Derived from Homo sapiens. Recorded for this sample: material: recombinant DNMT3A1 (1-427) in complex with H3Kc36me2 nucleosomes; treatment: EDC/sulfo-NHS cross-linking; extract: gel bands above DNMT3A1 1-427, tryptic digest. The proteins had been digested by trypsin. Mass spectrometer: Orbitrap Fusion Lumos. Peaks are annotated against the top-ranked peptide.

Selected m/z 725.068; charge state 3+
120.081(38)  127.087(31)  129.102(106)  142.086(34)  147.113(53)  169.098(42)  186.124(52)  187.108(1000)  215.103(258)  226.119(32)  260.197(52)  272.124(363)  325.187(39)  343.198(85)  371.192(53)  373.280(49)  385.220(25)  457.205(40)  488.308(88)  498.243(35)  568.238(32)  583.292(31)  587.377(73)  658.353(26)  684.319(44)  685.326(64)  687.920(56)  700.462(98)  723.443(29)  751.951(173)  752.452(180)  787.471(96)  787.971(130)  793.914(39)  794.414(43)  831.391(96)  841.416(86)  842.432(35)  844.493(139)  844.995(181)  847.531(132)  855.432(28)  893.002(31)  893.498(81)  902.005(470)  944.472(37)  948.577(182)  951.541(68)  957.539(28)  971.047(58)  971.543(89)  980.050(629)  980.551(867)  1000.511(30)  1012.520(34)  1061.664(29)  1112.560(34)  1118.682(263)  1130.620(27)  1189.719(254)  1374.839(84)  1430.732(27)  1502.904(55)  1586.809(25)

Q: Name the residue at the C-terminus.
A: Lysine (K).

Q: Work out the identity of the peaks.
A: y1 +K at 147.11 | y2 +I at 260.20 | y3 +L at 373.28 | y4 +D at 488.31 | y5 +V at 587.38 | y6 +L at 700.46 | y7 +F at 847.53 | y8 +T at 948.58 | y9 +L at 1061.66 | y10 +G at 1118.68 | y11 +A at 1189.72 | y12 +K(+57.02) at 1374.84 | y12 2+ at 687.92 | y13 2+ +A at 723.44 | y14 +G at 1502.90 | y14 2+ at 751.95 | y15 2+ +A at 787.47 | y16 2+ +N at 844.49 | y17 2+ +D at 902.01 | y18 2+ +V at 951.54 | y19 2+ +G at 980.05 | b2 +DV at 215.10 | b3 +G at 272.12 | b4 +V at 371.19 | b16 at 1586.81 | b16 2+ at 793.91 | y1-H2O at 129.10 | y17-H2O 2+ at 893.00 | y17-NH3 2+ at 893.50 | y19-H2O 2+ at 971.05 | y19-NH3 2+ at 971.54 | a2 at 187.11 | a4 at 343.20 | internal AGAK(+57.02) at 385.22 | imm. F at 120.08 | y14 2+ M+1 at 752.45 | y15 2+ M+1 at 787.97 | b16 2+ M+1 at 794.41 | y16 2+ M+1 at 845.00 | y19 2+ M+1 at 980.55

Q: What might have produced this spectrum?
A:
1. DVGVDNAGAK(+57.02)AGLTFLVDLIK, highly likely, 90%

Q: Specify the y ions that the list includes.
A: y1, y2, y3, y4, y5, y6, y7, y8, y9, y10, y11, y12, y13, y14, y15, y16, y17, y18 and y19.

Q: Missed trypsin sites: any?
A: None.

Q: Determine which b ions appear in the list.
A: b2, b3, b4 and b16.

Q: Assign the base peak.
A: The ion at m/z 187.108 is a2, corresponding to the first 2 residues (DV), charge 1+, minus CO.